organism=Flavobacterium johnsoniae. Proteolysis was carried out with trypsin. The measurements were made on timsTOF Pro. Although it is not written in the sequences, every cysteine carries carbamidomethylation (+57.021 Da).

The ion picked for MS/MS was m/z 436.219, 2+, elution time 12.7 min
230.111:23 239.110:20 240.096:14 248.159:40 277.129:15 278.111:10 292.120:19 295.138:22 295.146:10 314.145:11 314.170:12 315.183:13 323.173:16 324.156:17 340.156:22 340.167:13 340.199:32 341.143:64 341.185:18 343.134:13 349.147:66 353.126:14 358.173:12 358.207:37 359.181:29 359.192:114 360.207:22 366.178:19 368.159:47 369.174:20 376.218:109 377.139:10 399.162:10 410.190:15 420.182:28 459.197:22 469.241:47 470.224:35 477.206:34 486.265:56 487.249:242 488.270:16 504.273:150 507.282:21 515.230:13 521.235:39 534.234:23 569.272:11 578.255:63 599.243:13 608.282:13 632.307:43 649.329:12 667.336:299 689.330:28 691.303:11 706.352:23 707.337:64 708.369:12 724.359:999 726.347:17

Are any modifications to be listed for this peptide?
Nope.

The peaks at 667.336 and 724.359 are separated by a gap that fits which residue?
Difference 57.023, in line with glycine (G) (residue mass 57.021).

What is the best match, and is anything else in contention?
FGYQQTK
Certainty: almost certain, 99%

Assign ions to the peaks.
248.159 y2, 376.218 y3, 504.273 y4, 667.336 y5, 724.359 y6, 368.159 b3, 358.207 y3-H2O, 359.192 y3-NH3, 486.265 y4-H2O, 487.249 y4-NH3, 649.329 y5-H2O, 706.352 y6-H2O, 707.337 y6-NH3, 340.167 a3, 230.111 int. QT, 349.147 int. GYQ, 420.182 int. YQQ, 477.206 int. GYQQ, 521.235 int. YQQT

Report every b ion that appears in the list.
b3.

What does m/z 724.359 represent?
The ion at m/z 724.359 is y6, corresponding to the last 6 residues (GYQQTK), charge 1+.